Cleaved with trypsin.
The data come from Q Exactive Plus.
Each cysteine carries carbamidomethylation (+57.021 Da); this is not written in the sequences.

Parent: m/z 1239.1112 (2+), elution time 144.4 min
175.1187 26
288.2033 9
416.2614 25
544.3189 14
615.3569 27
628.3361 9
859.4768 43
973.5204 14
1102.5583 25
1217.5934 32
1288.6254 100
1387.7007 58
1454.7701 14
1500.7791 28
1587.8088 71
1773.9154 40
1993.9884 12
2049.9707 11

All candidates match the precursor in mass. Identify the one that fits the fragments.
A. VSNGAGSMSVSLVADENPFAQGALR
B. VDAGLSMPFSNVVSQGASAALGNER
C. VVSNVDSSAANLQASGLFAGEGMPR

VSNGAGSMSVSLVADENPFAQGALR, option A.

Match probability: 0.99
Interpreted peaks: y1 175.1187 | y2 288.2033 | y4 416.2614 | y5 544.3189 | y6 615.3569 | y8 859.4768 | y9 973.5204 | y10 1102.5583 | y11 1217.5934 | y12 1288.6254 | y13 1387.7007 | y14 1500.7791 | y15 1587.8088 | y17 1773.9154